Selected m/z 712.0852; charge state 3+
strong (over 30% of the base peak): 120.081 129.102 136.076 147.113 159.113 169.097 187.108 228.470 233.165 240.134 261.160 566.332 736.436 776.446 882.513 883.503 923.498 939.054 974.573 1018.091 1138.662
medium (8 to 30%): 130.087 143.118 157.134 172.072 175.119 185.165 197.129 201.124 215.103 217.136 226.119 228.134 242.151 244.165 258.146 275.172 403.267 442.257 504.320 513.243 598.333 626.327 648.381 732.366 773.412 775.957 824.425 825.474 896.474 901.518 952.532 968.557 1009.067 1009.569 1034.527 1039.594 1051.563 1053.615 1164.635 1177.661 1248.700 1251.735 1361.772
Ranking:
#1 VSALNVLRDLGIFGLYKGAK (very strong, 99%)
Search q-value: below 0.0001; Protein: Electrogenic aspartate/glutamate antiporter SLC25A12, mitochondrial (SLC25A12, O75746); Residues: 466-485; Neutral mass: 2133.234 Da
Annotated peaks:
mz,ion
120.081,imm. F
129.102,y1-H2O
130.087,y1-NH3
136.076,imm. Y
147.113,y1
159.113,a2
169.097,b2-H2O
187.108,b2
201.124,y2-NH3
228.134,internal LN
233.165,internal IF-CO
240.134,b3-H2O
258.146,b3
261.160,internal IF
275.172,y3
403.267,y4
442.257,y8²⁺
566.332,y5
736.436,y7
775.957,y14²⁺
776.446,b15-NH3²⁺
882.513,y16²⁺
883.503,y8
939.054,y17²⁺
968.557,b9
974.573,y18²⁺
1009.569,y19-NH3²⁺
1018.091,y19²⁺
1053.615,y10
1138.662,b11
1251.735,b12

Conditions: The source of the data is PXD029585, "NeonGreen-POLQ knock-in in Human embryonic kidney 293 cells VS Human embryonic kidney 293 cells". The sample is from Homo sapiens. Recorded for this sample: strain: HEK-293T; material: nuclear extract; extract: mNeonGreen-Trap immunoprecipitation. Enzyme used for proteolysis: trypsin. Setup: Orbitrap Exploris 480, HCD.